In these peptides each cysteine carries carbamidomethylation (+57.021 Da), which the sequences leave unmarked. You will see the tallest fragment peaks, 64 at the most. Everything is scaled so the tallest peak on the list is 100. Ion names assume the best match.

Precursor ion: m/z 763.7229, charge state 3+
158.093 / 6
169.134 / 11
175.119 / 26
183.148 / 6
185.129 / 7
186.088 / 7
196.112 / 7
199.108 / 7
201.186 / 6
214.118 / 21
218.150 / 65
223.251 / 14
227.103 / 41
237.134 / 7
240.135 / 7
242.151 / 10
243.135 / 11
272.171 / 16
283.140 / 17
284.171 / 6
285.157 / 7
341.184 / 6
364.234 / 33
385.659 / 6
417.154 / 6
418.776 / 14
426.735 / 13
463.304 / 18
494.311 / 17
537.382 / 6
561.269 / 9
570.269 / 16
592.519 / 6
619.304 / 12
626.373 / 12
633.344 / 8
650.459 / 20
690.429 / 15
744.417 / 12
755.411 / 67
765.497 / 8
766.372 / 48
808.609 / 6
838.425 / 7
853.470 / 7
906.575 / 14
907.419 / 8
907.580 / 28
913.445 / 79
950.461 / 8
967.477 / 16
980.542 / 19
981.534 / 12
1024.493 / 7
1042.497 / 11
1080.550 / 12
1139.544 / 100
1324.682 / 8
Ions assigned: 158.09 is y1-NH3, 175.12 is y1, 185.13 is internal-IA, 186.09 is internal-AN, 199.11 is internal-EP-CO, 227.10 is internal-EP, 237.13 is internal-HV, 283.14 is internal-ANP, 364.23 is b3, 426.74 is b7^2, 463.30 is b4, 561.27 is y9-H2O^2, 570.27 is y9^2, 619.30 is y5, 626.37 is b5, 755.41 is b6, 766.37 is y6, 913.45 is y7, 1024.49 is y8-H2O, 1042.50 is y8, 1139.54 is y9
Match: LLHVYEPIANPEFFSEVER
Estimated confidence: 0.99
Elemental formula: C107H157N25O31
Monoisotopic mass: 2288.1477 Da
Precursor error: -0.4 ppm
Backbone bonds with an ion: 11 of 18
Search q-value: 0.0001
Protein: Polymerase beta nucleotidyltransferase domain-containing protein (NVIE_016070, A0A060HGZ7)
Observed mass: 2288.147 Da
Residues the ladder does not order: L1-H3, I8-N10, S15-E18

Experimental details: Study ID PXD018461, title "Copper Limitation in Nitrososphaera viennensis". In terms of species, the sample is from Nitrososphaera viennensis EN76. The sample: strain: EN76; material: cells; treatment: copper limitation (TETA chelator); time: 13 days; extract: TRIzol protein extract. Enzyme: trypsin. Acquisition instrument: Q Exactive Plus. The peak lists were processed by MaxQuant, which moves fragments of known charge to their 1+ m/z.